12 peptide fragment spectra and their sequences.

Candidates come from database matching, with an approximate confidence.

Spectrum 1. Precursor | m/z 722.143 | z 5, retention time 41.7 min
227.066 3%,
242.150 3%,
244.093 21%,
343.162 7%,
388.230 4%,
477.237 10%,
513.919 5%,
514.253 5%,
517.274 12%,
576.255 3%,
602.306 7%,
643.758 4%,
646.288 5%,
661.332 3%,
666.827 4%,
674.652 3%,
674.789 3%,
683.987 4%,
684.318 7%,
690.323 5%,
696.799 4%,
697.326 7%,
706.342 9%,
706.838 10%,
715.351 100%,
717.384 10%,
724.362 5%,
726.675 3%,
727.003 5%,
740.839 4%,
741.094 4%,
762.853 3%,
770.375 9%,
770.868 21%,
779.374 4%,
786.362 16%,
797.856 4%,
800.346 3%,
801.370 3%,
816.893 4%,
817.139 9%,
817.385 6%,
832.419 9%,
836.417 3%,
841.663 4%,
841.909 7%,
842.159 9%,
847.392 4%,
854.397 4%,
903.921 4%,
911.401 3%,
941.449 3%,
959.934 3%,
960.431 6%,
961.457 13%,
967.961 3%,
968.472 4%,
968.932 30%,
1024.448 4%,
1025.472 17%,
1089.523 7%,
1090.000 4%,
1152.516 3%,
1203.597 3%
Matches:
#1 DQVAEKDPTQHKEDEGEIQPENKEDSIENVR (90%)
Assignments:
- 227.066: b2-NH3
- 242.150: IQ internal
- 244.093: b2
- 343.162: b3
- 388.230: y3
- 477.237: y12+++
- 517.274: y4
- 602.306: y10++
- 646.288: b17+++
- 666.827: y11++
- 683.987: b18+++
- 684.318: b18+++ isotope
- 706.342: y12-H2O++
- 706.838: y12-NH3++
- 715.351: y12++
- 717.384: y6
- 726.675: b19+++
- 727.003: b19+++ isotope
- 770.375: y13-H2O++
- 770.868: y13-NH3++
- 779.374: y13++
- 786.362: b7
- 832.419: y7
- 959.934: b17-H2O++
- 960.431: b17-NH3++
- 961.457: y8
- 968.932: b17++
- 1025.472: b18++
- 1203.597: y10

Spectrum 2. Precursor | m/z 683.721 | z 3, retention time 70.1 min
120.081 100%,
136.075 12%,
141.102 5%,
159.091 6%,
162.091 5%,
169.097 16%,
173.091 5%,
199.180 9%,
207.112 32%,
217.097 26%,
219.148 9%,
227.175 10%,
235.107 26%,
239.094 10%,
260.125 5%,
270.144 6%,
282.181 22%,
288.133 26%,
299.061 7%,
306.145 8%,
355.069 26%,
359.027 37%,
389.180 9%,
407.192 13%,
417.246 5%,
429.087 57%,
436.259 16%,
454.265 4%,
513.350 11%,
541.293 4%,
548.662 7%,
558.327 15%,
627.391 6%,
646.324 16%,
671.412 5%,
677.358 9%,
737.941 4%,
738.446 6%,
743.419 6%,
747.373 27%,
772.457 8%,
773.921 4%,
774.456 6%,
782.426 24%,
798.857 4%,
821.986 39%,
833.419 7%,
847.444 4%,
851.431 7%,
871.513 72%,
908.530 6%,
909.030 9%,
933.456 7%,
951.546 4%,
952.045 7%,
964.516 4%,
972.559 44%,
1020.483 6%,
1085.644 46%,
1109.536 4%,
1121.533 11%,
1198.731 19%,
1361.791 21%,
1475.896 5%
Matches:
#1 FSATPALYILTPFNPIRK (99%)
Assignments:
- 120.081: F immonium
- 136.075: Y immonium
- 141.102: PA-CO internal
- 169.097: PA internal
- 173.091: AT internal
- 199.180: IL-CO internal
- 207.112: a2
- 217.097: b2-H2O
- 227.175: IL internal
- 235.107: b2
- 260.125: SAT internal
- 270.144: ATP internal
- 282.181: PAL internal
- 288.133: b3-H2O
- 306.145: b3
- 389.180: b4-H2O
- 407.192: b4
- 436.259: y7++
- 513.350: y4
- 558.327: PALYI internal
- 627.391: y5
- 671.412: PALYIL internal
- 737.941: y12++
- 738.446: y12++ isotope
- 774.456: y6
- 821.986: y14++
- 833.419: b8-H2O
- 851.431: b8
- 871.513: y7
- 951.546: y17++
- 952.045: y17++ isotope
- 964.516: b9
- 972.559: y8
- 1085.644: y9
- 1198.731: y10
- 1361.791: y11

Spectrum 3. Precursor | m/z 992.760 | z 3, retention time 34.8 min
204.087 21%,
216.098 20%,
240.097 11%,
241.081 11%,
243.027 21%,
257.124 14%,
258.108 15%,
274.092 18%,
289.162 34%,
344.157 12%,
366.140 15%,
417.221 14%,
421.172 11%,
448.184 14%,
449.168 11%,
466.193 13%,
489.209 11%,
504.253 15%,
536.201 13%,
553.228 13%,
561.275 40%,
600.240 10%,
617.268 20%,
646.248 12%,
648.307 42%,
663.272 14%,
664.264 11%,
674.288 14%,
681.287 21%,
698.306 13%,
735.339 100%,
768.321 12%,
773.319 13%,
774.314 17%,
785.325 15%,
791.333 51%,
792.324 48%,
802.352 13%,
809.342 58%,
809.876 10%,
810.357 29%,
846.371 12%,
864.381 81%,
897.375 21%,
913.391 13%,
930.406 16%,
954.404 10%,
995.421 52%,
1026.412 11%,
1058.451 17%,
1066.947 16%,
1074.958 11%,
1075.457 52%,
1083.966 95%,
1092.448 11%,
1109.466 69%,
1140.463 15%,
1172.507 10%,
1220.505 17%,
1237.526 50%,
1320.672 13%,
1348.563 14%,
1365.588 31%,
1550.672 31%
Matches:
#1 QSSYSQQPYNNQGQQQNMESSGSQGGR via the M+1 peak (90%)
Assignments:
- 216.098: b2
- 257.124: QQ internal
- 289.162: y3
- 344.157: SQQ internal
- 417.221: y4
- 448.184: b4-H2O
- 449.168: b4-NH3
- 466.193: b4
- 489.209: y10-H2O++
- 504.253: y5
- 536.201: b5-NH3
- 553.228: b5
- 561.275: y6
- 617.268: PYNNQ internal
- 648.307: y7
- 663.272: b6-H2O
- 664.264: b6-NH3
- 674.288: y13-H2O++
- 681.287: b6
- 735.339: y8
- 791.333: b7-H2O
- 792.324: b7-NH3
- 809.342: b7
- 846.371: y9-H2O
- 864.381: y9
- 995.421: y10
- 1074.958: y20-H2O++
- 1075.457: y20-NH3++
- 1083.966: y20++
- 1092.448: y11-NH3
- 1109.466: y11
- 1220.505: y12-NH3
- 1237.526: y12
- 1348.563: y13-NH3
- 1365.588: y13
- 1550.672: y15

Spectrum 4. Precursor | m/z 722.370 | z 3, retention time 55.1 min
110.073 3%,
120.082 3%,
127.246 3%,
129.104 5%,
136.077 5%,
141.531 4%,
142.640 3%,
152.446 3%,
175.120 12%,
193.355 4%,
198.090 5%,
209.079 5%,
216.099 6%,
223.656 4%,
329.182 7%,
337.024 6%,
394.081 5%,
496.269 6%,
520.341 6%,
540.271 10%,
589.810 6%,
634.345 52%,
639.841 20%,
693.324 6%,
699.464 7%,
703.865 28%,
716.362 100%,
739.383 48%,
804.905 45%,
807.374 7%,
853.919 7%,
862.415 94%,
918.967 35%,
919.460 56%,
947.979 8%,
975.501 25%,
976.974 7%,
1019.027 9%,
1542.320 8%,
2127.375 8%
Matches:
#1 QSLLDMAQTWGEFRVVER (99%)
Assignments:
- 120.082: F immonium
- 175.120: y1
- 198.090: b2-H2O
- 216.099: b2
- 329.182: b3
- 496.269: y8++
- 540.271: b5-NH3
- 639.841: y10++
- 703.865: y11++
- 716.362: precursor-H2O+++
- 739.383: y12++
- 804.905: y13++
- 862.415: y14++
- 918.967: y15++
- 975.501: y16++
- 1019.027: y17++

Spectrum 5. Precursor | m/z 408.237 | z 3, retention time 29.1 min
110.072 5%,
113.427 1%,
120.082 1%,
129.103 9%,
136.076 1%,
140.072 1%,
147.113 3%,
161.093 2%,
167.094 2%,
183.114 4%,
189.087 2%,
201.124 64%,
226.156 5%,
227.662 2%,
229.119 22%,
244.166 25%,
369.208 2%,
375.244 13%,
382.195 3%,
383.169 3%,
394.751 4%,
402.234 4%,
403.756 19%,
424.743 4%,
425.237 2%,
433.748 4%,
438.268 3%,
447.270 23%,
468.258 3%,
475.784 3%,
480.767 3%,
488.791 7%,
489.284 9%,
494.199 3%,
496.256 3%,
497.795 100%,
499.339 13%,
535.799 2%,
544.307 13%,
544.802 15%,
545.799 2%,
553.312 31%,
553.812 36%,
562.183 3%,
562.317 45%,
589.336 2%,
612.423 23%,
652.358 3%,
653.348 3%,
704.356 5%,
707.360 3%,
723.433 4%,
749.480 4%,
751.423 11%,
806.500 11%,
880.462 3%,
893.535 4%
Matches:
#1 VETSGHIRVPK (99%)
Assignments:
- 110.072: H immonium
- 129.103: y1-H2O
- 147.113: y1
- 161.093: TS-CO internal
- 189.087: TS internal
- 201.124: a2
- 226.156: y2-H2O
- 229.119: b2
- 244.166: y2
- 375.244: y6++
- 383.169: TSGH internal
- 402.234: precursor-H2O+++
- 403.756: y7++
- 438.268: y8-H2O++
- 447.270: y8++
- 488.791: y9-H2O++
- 489.284: y9-NH3++
- 497.795: y9++
- 499.339: y4
- 553.312: y10-H2O++
- 553.812: y10-H2O++ isotope
- 562.317: y10++
- 612.423: y5
- 749.480: y6
- 806.500: y7
- 880.462: b8
- 893.535: y8

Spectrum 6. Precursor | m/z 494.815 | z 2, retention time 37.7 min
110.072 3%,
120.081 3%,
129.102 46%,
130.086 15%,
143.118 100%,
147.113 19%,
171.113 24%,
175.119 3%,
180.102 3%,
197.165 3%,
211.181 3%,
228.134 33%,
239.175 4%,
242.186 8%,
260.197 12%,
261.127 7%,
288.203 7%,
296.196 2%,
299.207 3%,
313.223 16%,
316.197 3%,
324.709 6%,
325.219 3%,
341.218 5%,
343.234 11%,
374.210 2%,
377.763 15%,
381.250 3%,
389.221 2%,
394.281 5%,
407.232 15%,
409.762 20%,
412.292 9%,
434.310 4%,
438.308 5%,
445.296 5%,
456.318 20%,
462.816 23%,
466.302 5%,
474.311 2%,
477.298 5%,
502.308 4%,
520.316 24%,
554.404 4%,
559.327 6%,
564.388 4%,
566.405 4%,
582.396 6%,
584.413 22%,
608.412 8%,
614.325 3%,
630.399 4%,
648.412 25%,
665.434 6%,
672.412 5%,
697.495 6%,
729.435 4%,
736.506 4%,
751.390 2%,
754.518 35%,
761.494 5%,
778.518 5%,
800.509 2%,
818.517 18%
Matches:
#1 GLGLKIM(+15.99)LK (99%)
Assignments:
- 129.102: y1-H2O
- 130.086: y1-NH3
- 143.118: a2
- 147.113: y1
- 171.113: b2
- 228.134: b3
- 242.186: y2-H2O
- 260.197: y2
- 261.127: IM(+15.99) internal
- 299.207: GLK internal
- 313.223: a4
- 316.197: y5-NH3++
- 324.709: y5++
- 341.218: b4
- 343.234: y3-CH4SO
- 374.210: IM(+15.99)L internal
- 377.763: y7-CH4SO++
- 381.250: y6++
- 389.221: y3-H2O
- 407.232: y3
- 409.762: y7++
- 412.292: LGLK internal
- 456.318: y4-CH4SO
- 462.816: precursor-CH4SO++
- 466.302: y8++
- 502.308: y4-H2O
- 520.316: y4
- 554.404: a6
- 564.388: b6-H2O
- 582.396: b6
- 584.413: y5-CH4SO
- 648.412: y5
- 665.434: b7-CH4SO
- 697.495: y6-CH4SO
- 729.435: b7
- 754.518: y7-CH4SO
- 761.494: y6
- 778.518: b8-CH4SO
- 818.517: y7

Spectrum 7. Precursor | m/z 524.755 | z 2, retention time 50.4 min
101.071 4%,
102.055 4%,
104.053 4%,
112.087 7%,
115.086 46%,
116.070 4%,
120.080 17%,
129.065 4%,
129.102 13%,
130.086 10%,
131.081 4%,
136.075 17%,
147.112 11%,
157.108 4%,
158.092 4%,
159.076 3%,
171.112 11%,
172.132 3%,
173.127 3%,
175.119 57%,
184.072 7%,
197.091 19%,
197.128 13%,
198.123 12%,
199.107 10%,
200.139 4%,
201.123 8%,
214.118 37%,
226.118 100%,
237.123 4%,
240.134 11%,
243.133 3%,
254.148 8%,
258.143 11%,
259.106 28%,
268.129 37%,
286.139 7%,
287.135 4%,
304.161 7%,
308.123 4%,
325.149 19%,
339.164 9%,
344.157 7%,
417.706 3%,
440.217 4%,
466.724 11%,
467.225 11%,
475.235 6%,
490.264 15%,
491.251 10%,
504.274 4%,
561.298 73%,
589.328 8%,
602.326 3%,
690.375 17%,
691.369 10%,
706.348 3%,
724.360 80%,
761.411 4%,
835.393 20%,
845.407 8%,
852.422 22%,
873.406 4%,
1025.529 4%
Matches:
#1 (+42.01)-GPQYGSLER (99%)
Assignments:
- 101.071: Q immonium
- 102.055: E immonium
- 112.087: R-NH3 immonium
- 136.075: Y immonium
- 157.108: y1-H2O
- 158.092: y1-NH3
- 175.119: y1
- 197.091: b2
- 240.134: GSL-H2O internal
- 258.143: GSL internal
- 287.135: y2-NH3
- 304.161: y2
- 308.123: b3-NH3
- 325.149: b3
- 417.706: y7-H2O++
- 466.724: y8-NH3++
- 467.225: y8-NH3++ isotope
- 475.235: y8++
- 504.274: y4
- 561.298: y5
- 706.348: y6-H2O
- 724.360: y6
- 835.393: y7-NH3
- 852.422: y7

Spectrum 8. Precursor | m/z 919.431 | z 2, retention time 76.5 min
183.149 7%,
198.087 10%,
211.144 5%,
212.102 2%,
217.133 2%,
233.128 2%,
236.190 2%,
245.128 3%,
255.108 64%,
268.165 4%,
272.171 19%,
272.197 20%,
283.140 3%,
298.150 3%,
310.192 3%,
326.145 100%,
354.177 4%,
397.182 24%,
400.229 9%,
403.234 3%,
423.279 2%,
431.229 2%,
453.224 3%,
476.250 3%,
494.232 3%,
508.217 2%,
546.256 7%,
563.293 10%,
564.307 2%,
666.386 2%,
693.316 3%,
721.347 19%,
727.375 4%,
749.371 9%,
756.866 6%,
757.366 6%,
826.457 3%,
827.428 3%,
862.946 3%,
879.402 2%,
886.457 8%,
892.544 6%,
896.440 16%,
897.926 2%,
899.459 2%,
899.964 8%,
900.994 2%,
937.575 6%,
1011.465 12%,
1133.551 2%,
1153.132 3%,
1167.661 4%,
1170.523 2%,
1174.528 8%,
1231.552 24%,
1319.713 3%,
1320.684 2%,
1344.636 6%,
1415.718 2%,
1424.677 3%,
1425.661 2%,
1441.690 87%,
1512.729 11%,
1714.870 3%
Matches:
#1 (+43.01)-PGGAAPLGYDFWYQPR (99%)
Assignments:
- 183.149: PL-CO internal
- 198.087: b2
- 211.144: PL internal
- 255.108: b3
- 268.165: PLG internal
- 272.171: y2
- 298.150: a4
- 326.145: b4
- 397.182: b5
- 400.229: y3
- 431.229: PLGY internal
- 494.232: b6
- 546.256: PLGYD internal
- 563.293: y4
- 721.347: y11++
- 749.371: y5
- 756.866: y12++
- 757.366: y12++ isotope
- 896.440: y6
- 1011.465: y7
- 1174.528: y8
- 1231.552: y9
- 1344.636: y10
- 1441.690: y11
- 1512.729: y12

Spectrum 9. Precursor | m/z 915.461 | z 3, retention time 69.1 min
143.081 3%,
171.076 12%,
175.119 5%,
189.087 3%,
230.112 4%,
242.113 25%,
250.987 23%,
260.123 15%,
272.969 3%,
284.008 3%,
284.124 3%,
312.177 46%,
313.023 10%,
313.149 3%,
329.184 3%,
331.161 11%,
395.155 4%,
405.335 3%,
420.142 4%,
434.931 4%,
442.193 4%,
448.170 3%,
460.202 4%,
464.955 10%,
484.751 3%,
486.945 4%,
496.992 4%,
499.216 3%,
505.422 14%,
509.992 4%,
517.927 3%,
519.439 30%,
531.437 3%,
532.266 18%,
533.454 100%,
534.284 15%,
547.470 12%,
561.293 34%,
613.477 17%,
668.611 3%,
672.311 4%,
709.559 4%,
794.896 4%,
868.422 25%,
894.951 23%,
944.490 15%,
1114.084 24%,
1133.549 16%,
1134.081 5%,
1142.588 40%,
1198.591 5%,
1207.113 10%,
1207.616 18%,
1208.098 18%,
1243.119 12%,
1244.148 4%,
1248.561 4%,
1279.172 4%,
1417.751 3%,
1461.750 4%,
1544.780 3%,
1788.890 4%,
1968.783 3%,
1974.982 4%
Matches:
#1 TSAAEGPELVSLQVLDQHPVGTSDHR via the M+1 peak (90%)
Assignments:
- 143.081: AA internal
- 171.076: b2-H2O
- 175.119: y1
- 189.087: b2
- 230.112: SAA internal
- 242.113: b3-H2O
- 260.123: b3
- 284.124: EGP internal
- 312.177: y2
- 313.149: b4-H2O
- 329.184: SLQ internal
- 331.161: b4
- 442.193: b5-H2O
- 460.202: b5
- 499.216: b6-H2O
- 672.311: y6
- 794.896: y14++
- 868.422: y8
- 894.951: y16++
- 944.490: y17++
- 1114.084: y20++
- 1133.549: y10
- 1134.081: y21-NH3++
- 1142.588: y21++
- 1198.591: y22-NH3++
- 1207.113: y22++
- 1207.616: b24-H2O++
- 1208.098: b24-NH3++
- 1248.561: y11
- 1788.890: y16

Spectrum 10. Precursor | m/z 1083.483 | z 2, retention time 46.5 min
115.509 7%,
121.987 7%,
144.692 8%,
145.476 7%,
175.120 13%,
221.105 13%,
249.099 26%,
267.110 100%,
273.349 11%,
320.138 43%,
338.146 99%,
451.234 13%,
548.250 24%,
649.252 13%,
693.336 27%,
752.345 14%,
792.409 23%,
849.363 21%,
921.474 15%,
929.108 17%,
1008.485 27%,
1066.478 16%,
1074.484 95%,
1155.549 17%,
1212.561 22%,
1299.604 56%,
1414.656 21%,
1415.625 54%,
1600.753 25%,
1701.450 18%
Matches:
#1 EHALDWDSGFSEVSGSTWR (99%)
Assignments:
- 175.120: y1
- 249.099: b2-H2O
- 267.110: b2
- 320.138: b3-H2O
- 338.146: b3
- 451.234: b4
- 548.250: b5-H2O
- 693.336: y6
- 752.345: b6
- 792.409: y7
- 849.363: b7-H2O
- 1008.485: y9
- 1074.484: precursor-H2O++
- 1155.549: y10
- 1212.561: y11
- 1299.604: y12
- 1414.656: y13

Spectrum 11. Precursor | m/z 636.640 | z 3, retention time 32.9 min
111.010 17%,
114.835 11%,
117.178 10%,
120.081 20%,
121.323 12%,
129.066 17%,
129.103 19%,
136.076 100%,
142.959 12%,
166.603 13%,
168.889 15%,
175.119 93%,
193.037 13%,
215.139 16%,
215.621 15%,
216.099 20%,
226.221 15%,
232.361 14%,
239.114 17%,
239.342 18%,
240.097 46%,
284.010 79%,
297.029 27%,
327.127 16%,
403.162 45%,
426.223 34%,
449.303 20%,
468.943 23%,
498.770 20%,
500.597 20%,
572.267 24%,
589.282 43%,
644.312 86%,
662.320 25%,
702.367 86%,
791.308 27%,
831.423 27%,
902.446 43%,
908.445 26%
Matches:
#1 QQYIEQSQAEIYHNR via the M+1 peak (90%)
Assignments:
- 136.076: Y immonium
- 175.119: y1
- 216.099: QS internal
- 239.114: b2-H2O
- 240.097: b2-NH3
- 403.162: b3-NH3
- 426.223: y3
- 572.267: y4-NH3
- 589.282: y4
- 644.312: b5-H2O
- 662.320: b5
- 702.367: y5
- 831.423: y6
- 902.446: y7

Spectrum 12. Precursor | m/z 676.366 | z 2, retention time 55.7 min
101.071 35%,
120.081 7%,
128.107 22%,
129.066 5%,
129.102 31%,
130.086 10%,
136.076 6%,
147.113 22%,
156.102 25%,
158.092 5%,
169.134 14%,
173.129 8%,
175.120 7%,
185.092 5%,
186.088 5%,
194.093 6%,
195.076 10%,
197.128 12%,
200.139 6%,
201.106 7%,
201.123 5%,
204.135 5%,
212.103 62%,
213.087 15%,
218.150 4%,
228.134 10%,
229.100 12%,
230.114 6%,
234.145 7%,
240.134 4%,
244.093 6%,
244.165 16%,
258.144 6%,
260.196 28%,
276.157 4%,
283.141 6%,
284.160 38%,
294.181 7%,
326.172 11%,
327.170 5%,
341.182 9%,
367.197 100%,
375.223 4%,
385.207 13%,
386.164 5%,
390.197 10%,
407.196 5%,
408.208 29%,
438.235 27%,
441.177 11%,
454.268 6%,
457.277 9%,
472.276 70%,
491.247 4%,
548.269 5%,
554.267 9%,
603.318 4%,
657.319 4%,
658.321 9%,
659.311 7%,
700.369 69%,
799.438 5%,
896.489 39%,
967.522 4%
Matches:
#1 (+42.01)-LQTAPVPMPDLK (99%)
Assignments:
- 101.071: Q immonium
- 128.107: a1
- 129.102: y1-H2O
- 130.086: y1-NH3
- 147.113: y1
- 156.102: b1
- 169.134: PV-CO internal
- 185.092: PD-CO internal
- 197.128: PV internal
- 201.106: PM-CO internal
- 212.103: QT-H2O internal
- 213.087: PD internal
- 229.100: PM internal
- 230.114: QT internal
- 260.196: y2
- 284.160: b2
- 294.181: PVP internal
- 326.172: PDL internal
- 367.197: b3-H2O
- 375.223: y3
- 385.207: b3
- 438.235: b4-H2O
- 441.177: PMPD internal
- 454.268: y4-H2O
- 472.276: y4
- 554.267: PMPDL internal
- 603.318: y5
- 700.369: y6
- 799.438: y7
- 896.489: y8
- 967.522: y9

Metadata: Taxon: Homo sapiens. Enzymatic digestion was performed using trypsin. The experiment used HCD for fragmentation.